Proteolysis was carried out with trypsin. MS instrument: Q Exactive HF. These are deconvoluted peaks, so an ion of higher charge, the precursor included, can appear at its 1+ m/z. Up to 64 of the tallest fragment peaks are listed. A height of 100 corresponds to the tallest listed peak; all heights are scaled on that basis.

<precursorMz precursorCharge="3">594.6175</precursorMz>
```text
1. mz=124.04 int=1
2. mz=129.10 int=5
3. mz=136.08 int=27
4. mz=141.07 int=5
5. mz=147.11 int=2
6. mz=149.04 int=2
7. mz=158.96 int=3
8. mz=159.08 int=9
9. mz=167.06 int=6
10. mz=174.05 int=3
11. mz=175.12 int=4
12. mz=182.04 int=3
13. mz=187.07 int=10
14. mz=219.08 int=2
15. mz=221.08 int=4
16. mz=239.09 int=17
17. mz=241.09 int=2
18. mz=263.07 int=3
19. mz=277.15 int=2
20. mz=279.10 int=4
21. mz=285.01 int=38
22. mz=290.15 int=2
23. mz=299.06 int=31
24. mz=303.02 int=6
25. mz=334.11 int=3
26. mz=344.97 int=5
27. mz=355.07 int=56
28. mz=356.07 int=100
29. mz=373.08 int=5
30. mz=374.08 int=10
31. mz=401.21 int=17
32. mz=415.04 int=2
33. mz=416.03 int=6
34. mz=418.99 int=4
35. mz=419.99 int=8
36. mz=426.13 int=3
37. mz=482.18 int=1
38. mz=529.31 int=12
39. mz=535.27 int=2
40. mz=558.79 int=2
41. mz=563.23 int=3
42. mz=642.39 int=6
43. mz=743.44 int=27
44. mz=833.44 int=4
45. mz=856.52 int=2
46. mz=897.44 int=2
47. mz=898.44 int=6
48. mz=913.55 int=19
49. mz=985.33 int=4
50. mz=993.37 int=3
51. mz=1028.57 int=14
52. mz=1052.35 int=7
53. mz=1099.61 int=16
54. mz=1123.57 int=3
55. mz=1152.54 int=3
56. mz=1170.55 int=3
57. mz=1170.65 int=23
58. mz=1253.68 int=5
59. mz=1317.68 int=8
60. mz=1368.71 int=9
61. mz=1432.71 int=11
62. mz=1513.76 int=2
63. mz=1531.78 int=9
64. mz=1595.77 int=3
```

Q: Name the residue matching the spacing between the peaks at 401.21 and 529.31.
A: Peak-to-peak difference 128.10; matches lysine (K), residue mass 128.09.

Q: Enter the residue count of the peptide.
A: Residues: 16.

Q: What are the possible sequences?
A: {"GEYDM(ox)AADGITIKPER": "firm, 99%"}

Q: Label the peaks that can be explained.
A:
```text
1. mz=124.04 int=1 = ?
2. mz=129.10 int=5 = ?
3. mz=136.08 int=27 = imm Y
4. mz=141.07 int=5 = ?
5. mz=147.11 int=2 = ?
6. mz=149.04 int=2 = ?
7. mz=158.96 int=3 = ?
8. mz=159.08 int=9 = a(2)
9. mz=167.06 int=6 = ?
10. mz=174.05 int=3 = ?
11. mz=175.12 int=4 = y(1)
12. mz=182.04 int=3 = ?
13. mz=187.07 int=10 = b(2)
14. mz=219.08 int=2 = ?
15. mz=221.08 int=4 = ?
16. mz=239.09 int=17 = ?
17. mz=241.09 int=2 = ?
18. mz=263.07 int=3 = ?
19. mz=277.15 int=2 = ?
20. mz=279.10 int=4 = ?
21. mz=285.01 int=38 = ?
22. mz=290.15 int=2 = ?
23. mz=299.06 int=31 = ?
24. mz=303.02 int=6 = ?
25. mz=334.11 int=3 = int(DM(ox)A)
26. mz=344.97 int=5 = ?
27. mz=355.07 int=56 = ?
28. mz=356.07 int=100 = ?
29. mz=373.08 int=5 = ?
30. mz=374.08 int=10 = ?
31. mz=401.21 int=17 = y(3)
32. mz=415.04 int=2 = ?
33. mz=416.03 int=6 = ?
34. mz=418.99 int=4 = ?
35. mz=419.99 int=8 = ?
36. mz=426.13 int=3 = int(YDM(ox))
37. mz=482.18 int=1 = ?
38. mz=529.31 int=12 = y(4)
39. mz=535.27 int=2 = ?
40. mz=558.79 int=2 = ?
41. mz=563.23 int=3 = ?
42. mz=642.39 int=6 = y(5)
43. mz=743.44 int=27 = y(6)
44. mz=833.44 int=4 = ?
45. mz=856.52 int=2 = y(7)
46. mz=897.44 int=2 = ?
47. mz=898.44 int=6 = ?
48. mz=913.55 int=19 = y(8)
49. mz=985.33 int=4 = ?
50. mz=993.37 int=3 = ?
51. mz=1028.57 int=14 = y(9)
52. mz=1052.35 int=7 = ?
53. mz=1099.61 int=16 = y(10)
54. mz=1123.57 int=3 = ?
55. mz=1152.54 int=3 = ?
56. mz=1170.55 int=3 = ?
57. mz=1170.65 int=23 = y(11)
58. mz=1253.68 int=5 = y(12)-CH4SO
59. mz=1317.68 int=8 = y(12)
60. mz=1368.71 int=9 = y(13)-CH4SO
61. mz=1432.71 int=11 = y(13)
62. mz=1513.76 int=2 = ?
63. mz=1531.78 int=9 = y(14)-CH4SO
64. mz=1595.77 int=3 = y(14)
```